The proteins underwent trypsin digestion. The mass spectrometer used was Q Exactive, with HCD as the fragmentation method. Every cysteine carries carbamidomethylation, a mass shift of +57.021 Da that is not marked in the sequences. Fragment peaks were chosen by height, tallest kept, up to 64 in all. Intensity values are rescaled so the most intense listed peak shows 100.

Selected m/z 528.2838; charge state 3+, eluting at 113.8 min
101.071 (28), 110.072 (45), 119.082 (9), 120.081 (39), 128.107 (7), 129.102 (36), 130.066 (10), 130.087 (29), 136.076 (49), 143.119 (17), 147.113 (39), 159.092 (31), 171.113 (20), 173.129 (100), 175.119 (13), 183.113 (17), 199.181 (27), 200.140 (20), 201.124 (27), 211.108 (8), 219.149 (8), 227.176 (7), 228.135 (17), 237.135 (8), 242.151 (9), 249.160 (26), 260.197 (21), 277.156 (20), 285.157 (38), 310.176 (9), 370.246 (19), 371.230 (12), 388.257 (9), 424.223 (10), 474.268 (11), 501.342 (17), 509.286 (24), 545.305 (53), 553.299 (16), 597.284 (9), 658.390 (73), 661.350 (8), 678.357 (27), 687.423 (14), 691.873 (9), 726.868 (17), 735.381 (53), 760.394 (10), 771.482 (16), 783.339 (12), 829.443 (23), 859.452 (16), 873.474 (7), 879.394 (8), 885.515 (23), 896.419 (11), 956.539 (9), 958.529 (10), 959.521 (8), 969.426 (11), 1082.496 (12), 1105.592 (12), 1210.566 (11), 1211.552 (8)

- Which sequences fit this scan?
  LNNRPDADWLQLK
Confidence: almost certain, 99%
Could also be: none close

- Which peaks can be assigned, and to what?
  147.113 is y(1)+, 260.197 is y(2)+, 388.257 is y(3)+, 501.342 is y(4)+, 687.423 is y(5)+, 873.474 is y(7)+, 678.357 is y(11)++, 735.381 is y(12)++, 228.135 is b(2)+, 896.419 is b(8)+, 1082.496 is b(9)+, 129.102 is y(1)-H2O+, 130.087 is y(1)-NH3+, 370.246 is y(3)-H2O+, 371.230 is y(3)-NH3+, 726.868 is y(12)-NH3++, 211.108 is b(2)-NH3+, 879.394 is b(8)-NH3+, 200.140 is a(2)+, 101.071 is Imm-Q, 159.092 is Imm-W

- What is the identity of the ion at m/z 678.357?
  The peak at m/z 678.357 is y(11)++: the last 11 residues (NRPDADWLQLK), charge 2+.

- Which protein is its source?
  Solute carrier family 39 member 10 (SLC39A10, A0A8V0Y8D6, Gallus gallus), residues 611 to 623.

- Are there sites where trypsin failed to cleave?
  The peptide contains none.